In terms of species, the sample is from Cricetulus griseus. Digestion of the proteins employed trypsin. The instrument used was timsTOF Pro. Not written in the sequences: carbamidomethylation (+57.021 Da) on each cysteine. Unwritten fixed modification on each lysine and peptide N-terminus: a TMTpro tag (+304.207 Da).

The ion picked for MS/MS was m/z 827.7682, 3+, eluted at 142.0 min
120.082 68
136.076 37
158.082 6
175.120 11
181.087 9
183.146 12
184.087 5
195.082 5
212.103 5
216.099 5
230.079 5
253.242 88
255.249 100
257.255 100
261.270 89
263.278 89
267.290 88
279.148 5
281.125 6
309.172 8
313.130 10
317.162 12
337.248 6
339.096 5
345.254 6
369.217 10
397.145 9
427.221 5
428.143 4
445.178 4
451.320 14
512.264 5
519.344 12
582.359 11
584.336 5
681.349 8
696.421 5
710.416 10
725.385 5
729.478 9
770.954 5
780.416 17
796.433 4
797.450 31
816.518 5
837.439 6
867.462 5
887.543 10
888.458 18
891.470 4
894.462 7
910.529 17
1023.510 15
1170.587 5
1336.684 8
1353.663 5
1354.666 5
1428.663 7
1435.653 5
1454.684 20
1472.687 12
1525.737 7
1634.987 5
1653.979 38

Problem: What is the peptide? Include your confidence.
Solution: FDNVGGEFSNTVISQMK (confidence 99%)

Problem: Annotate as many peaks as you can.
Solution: 451.320 is y1; 582.359 is y2; 710.416 is y3; 797.450 is y4; 910.529 is y5; 681.349 is b3; 780.416 is b4; 837.439 is b5; 894.462 is b6; 1023.510 is b7; 1170.587 is b8; 1472.687 is b11; 1454.684 is b11-H2O; 120.082 is imm F

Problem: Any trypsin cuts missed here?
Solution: No missed cleavages.

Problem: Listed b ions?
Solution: b3, b4, b5, b6, b7, b8 and b11.

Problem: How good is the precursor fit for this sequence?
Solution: Calc. m/z 827.7695, error -1.6 ppm.

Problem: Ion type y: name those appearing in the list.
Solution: y1, y2, y3, y4 and y5.